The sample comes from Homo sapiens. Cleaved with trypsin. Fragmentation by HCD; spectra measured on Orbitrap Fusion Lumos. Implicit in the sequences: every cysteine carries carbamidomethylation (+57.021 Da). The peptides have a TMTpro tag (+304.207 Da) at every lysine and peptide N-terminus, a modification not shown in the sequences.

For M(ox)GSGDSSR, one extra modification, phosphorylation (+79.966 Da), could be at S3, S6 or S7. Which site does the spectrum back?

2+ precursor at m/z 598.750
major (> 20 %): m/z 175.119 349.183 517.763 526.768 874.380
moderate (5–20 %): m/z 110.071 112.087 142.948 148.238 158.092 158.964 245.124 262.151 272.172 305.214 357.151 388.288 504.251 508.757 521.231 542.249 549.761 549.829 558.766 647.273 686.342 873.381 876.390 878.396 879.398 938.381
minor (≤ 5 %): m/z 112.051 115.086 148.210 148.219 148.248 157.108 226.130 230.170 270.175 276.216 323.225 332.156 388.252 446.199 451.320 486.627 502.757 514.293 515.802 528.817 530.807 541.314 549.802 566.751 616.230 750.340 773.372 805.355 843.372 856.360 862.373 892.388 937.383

The signal assigned to y3+ at 349.183 and y5+ at 521.231 is compatible with S3 and not with S6. S3 fits y2+ at 262.151, y3+ at 349.183 and y5+ at 521.231; the alternative, S7, fails to. Site = S3; peptide = M(ox)GS(ph)GDSSR.

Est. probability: 0.99
Explained peaks: 112.087 (imm R-NH3) | 157.108 (y1-H2O+) | 158.092 (y1-NH3+) | 175.119 (y1+) | 245.124 (y2-NH3+) | 262.151 (y2+) | 305.214 (intact tag) | 332.156 (y3-NH3+) | 349.183 (y3+) | 446.199 (y4-H2O+) | 521.231 (y5+) | 549.761 (p-H3PO4++) | 566.751 (p-CH4SO++) | 647.273 (y7-H3PO4+) | 750.340 (b5-H3PO4+)